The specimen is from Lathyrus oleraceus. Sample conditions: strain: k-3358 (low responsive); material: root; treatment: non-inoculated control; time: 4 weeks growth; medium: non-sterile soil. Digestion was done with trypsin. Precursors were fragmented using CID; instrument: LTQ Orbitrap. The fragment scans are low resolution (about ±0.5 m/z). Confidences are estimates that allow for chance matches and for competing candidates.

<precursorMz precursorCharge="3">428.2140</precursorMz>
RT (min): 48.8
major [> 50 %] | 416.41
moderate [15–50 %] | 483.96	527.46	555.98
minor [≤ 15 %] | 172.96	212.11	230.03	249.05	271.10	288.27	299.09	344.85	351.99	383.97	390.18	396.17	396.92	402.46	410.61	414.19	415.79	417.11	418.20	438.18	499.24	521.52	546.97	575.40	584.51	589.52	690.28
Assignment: DGGSDYLGKGVSK
ID confidence: near certain, 99%
Competing matches: none found
PTMs: none
Chemical formula: C54H87N15O21
Calculated monoisotopic mass: 1281.6201 Da
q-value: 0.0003
Protein: phosphopyruvate hydratase (KIW84_031434, A0A9D4XT24)
Location: 53-65
Ions assigned: 172.96 -> b2; 288.27 -> y6 2+; 299.09 -> b4-H2O; 344.85 -> y7 2+; 390.18 -> y4; 483.96 -> y9 2+; 527.46 -> y10 2+; 555.98 -> y11 2+; 575.40 -> y6; 584.51 -> y12 2+